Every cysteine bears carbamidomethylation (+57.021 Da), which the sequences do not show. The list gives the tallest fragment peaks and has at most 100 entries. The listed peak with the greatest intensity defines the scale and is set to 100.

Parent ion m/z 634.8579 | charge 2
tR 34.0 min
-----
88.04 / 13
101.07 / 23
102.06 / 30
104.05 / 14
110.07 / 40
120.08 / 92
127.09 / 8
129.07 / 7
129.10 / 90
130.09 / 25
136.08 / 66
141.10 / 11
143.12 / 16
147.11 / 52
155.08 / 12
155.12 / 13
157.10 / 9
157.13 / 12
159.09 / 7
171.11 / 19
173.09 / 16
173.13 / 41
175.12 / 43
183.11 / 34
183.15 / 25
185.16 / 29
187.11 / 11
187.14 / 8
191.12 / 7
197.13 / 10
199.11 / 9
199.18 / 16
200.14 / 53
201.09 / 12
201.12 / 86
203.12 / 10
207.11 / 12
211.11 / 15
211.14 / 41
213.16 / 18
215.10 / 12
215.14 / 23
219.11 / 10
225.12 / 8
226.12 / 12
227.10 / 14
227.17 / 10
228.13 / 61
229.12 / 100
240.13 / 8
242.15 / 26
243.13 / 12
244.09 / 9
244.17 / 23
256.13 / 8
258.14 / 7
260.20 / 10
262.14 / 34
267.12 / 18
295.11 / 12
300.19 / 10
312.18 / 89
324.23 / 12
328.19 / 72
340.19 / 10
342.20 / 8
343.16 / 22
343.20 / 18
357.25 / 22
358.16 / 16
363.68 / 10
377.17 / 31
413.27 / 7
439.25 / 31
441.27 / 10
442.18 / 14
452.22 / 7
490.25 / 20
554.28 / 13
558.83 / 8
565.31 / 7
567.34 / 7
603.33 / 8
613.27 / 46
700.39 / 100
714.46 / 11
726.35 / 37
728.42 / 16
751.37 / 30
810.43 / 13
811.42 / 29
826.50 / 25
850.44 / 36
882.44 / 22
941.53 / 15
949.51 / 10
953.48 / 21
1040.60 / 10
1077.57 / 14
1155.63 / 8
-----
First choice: LDVLQPLIDDK (prob. 99%)
Elemental formula: C57H97N13O19; Monoisotopic mass: 1267.7024 Da; Error: -0.9 ppm; Backbone bonds with an ion: 10 of 10; Protein: Type II secretion system protein E (Cthe_1339, A3DF42); Location: 68-78; Taxon: Acetivibrio thermocellus; Neutral mass: 1267.701 Da; Order taken from the database: none
Interpreted peaks: imm(D) 88.04, imm(Q) 101.07, y1-H2O 129.10, y1-NH3 130.09, y1 147.11, a2 201.12, b2-H2O 211.11, b2 229.12, y2 262.14, a3 300.19, internal PLI 324.23, b3 328.19, internal LID 342.20, y3 377.17, a4 413.27, internal PLID 439.25, b4 441.27, y4 490.25, internal PLIDD 554.28, y5 603.33, y6 700.39, y7-H2O 810.43, y7-NH3 811.42, y8 941.53, y9 1040.60, y10 1155.63

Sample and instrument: A cellulose-degrading, methane-producing microbial consortium (SEM1b) enriched from a biogas reactor was grown on spruce cellulose and sampled over its life cycle at eight time points in triplicate flasks. Metaproteomics, with metatranscriptomics and metabolomics, was used to estimate absolute protein and RNA levels and protein-to-RNA ratios per population over time. The protease used was trypsin. Instrument and fragmentation method: Q Exactive, HCD.